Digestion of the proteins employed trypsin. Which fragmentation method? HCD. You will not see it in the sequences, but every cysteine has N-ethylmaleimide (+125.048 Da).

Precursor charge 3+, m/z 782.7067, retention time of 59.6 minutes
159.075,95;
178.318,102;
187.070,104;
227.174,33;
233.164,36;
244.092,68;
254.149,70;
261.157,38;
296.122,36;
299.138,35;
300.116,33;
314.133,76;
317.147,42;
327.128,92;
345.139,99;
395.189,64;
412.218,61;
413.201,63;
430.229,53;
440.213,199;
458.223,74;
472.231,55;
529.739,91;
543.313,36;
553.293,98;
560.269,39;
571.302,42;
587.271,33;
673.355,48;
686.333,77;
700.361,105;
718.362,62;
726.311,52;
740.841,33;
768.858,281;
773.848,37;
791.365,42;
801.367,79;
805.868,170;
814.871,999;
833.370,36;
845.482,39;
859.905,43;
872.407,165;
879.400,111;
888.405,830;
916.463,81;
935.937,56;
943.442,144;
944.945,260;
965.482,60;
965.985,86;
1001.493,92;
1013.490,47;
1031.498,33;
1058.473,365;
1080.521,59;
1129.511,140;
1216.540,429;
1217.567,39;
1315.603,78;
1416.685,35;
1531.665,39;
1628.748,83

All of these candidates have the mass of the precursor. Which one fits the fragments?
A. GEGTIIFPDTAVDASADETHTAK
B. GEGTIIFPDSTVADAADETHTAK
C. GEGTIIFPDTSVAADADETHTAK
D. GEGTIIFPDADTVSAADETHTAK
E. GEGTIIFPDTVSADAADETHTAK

E - GEGTIIFPDTVSADAADETHTAK.

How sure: 99%
Peak identities: 814.871 [y16++], 888.405 [y17++], 1216.540 [y12], 1058.473 [y10], 944.945 [y18++], 440.213 [b5-H2O], 805.868 [y16-H2O++], 872.407 [y8], 943.442 [y9], 1129.511 [y11], 879.400 [y17-H2O++], 700.361 [b7-H2O], 187.070 [b2], 345.139 [b4], 553.293 [b6-H2O], 159.075 [a2], 1001.493 [y19++], 327.128 [b4-H2O], 529.739 [y10++], 1628.748 [y16], 801.367 [y7], 1315.603 [y13], 314.133 [int PDT], 458.223 [b5], 244.092 [b3], 413.201 [int PDTV], 1080.521 [y21++], 935.937 [y18-H2O++], 472.231 [y9++], 430.229 [a5], 1013.490 [b10-H2O], 571.302 [b6], 317.147 [a4], 1531.665 [y15], 261.157 [int IF], 296.122 [int PDT-H2O], 543.313 [a6], 233.164 [int IF-CO], 227.174 [int II], 1031.498 [b10]